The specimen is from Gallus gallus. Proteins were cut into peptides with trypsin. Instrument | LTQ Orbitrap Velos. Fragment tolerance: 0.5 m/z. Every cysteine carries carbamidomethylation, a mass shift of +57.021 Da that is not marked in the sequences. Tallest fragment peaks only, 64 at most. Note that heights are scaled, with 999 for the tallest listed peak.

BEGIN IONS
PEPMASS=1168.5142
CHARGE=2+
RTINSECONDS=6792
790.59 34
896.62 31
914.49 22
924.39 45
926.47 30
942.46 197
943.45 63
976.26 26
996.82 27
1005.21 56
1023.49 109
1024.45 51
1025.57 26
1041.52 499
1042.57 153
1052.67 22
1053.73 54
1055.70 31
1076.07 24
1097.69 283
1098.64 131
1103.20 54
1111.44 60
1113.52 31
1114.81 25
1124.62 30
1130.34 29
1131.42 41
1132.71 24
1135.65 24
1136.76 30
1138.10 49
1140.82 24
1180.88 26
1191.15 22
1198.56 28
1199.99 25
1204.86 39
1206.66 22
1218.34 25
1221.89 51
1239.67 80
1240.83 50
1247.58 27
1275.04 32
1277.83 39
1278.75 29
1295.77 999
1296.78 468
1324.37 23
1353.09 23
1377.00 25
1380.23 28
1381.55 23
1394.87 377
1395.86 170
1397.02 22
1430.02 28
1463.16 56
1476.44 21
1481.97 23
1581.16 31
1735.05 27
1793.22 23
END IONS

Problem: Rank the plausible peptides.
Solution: {"DPDGCGPGWVPTPGGCLGFFSR": "99%"}

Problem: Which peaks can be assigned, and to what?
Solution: y12 = 1295.77 | b10 = 1041.52 | y12 iso1 = 1296.78 | y13 = 1394.87 | y10 = 1097.69 | b9 = 942.46 | y13 iso1 = 1395.86 | b10 iso1 = 1042.57 | y10 iso1 = 1098.64 | b10-H2O = 1023.49 | b12 = 1239.67 | b10-H2O iso1 = 1024.45 | b12 iso1 = 1240.83 | b9-H2O = 924.39 | y17^2 = 896.62 | y16 = 1735.05 | a9 = 914.49

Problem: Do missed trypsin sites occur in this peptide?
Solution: No.

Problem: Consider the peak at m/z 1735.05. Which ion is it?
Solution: Peak at m/z 1735.05, assigned y16: the last 16 residues (PGWVPTPGGCLGFFSR), charge 1+.

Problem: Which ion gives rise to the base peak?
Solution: The peak at m/z 1295.77 is y12: the last 12 residues (PTPGGCLGFFSR), charge 1+.

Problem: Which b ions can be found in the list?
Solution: b9, b10 and b12.